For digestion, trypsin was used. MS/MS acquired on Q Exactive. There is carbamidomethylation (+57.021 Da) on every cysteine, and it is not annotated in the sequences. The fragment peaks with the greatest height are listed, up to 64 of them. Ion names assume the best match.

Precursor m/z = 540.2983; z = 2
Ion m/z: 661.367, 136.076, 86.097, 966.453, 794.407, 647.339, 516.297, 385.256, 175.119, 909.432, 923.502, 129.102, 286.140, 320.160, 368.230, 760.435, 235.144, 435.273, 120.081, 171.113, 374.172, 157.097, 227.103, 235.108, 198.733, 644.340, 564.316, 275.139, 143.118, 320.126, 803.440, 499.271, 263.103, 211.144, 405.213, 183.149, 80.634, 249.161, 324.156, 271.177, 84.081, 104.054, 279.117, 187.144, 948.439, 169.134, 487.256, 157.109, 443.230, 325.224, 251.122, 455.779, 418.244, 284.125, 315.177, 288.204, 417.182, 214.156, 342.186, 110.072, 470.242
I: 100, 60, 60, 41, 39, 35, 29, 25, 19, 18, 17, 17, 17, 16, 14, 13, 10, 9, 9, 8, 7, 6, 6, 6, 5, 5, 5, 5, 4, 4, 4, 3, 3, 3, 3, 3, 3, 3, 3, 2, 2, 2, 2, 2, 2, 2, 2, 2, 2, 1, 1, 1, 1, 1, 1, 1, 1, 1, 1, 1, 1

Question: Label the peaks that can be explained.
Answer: y1 (175.119); y2 (288.204); y3 (435.273); y4 (564.316); y5 (661.367); y6 (760.435); y7 (923.502); b2 (157.097); b3 (320.160); y1-H2O (157.109); y2-NH3 (271.177); y3-NH3 (418.244); y5-NH3 (644.340); a2 (129.102); int(PE) (227.103); int(PEF) (374.172); int(PEFL) (487.256); imm. L/I (86.097); imm. F (120.081); imm. Y (136.076)

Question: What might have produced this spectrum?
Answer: GVYVPEFLR (prob. 99%)
Probably co-isolated: LGDFMMPIR, charge 2, m/z 540.27; its peaks: b2 (171.113); b3 (286.140); y3 (385.256); y4 (516.297); y5 (647.339); y6 (794.407); y7 (909.432); y8 (966.453)